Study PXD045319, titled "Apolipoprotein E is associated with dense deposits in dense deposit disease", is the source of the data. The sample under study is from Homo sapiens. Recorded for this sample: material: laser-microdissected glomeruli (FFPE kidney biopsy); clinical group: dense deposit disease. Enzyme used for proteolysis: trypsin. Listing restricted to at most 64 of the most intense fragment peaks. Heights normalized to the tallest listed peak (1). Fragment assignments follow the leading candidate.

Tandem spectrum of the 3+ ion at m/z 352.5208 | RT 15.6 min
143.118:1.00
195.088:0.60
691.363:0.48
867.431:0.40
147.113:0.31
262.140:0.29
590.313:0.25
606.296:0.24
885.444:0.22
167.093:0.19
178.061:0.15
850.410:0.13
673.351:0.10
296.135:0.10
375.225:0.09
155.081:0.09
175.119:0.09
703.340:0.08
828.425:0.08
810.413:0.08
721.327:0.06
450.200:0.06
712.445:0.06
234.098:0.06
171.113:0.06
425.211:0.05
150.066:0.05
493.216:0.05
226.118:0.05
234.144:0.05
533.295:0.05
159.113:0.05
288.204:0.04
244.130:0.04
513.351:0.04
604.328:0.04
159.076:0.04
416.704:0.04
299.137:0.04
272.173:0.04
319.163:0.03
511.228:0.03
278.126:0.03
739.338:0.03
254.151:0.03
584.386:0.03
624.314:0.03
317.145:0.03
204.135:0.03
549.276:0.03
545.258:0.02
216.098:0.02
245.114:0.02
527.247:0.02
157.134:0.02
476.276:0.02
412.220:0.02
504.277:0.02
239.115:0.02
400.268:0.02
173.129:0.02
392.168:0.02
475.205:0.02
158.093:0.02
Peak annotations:
143.118 a2
195.088 internal GH
691.363 y7
867.431 y9-H2O
147.113 y1
262.140 y2
590.313 y6
885.444 y9
167.093 internal GH-CO
673.351 y7-H2O
296.135 internal GHT
375.225 y3
828.425 y8
810.413 y8-H2O
171.113 b2
533.295 y5
244.130 y2-H2O
159.076 internal TG
278.126 internal GHT-H2O
317.145 internal TGGT
216.098 internal TGG
245.114 y2-NH3
476.276 y4
239.115 internal HT
Rank 1: GLGHTGGTLDK
Confidence in the match: 99%
Alternatives: none close
Molecular formula: C44H74N14O16; Error: -0.1 ppm; Explained intensity: 69%; Bond coverage: 9 of 10; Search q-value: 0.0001; Species: Homo sapiens; Neutral mass: 1054.541 Da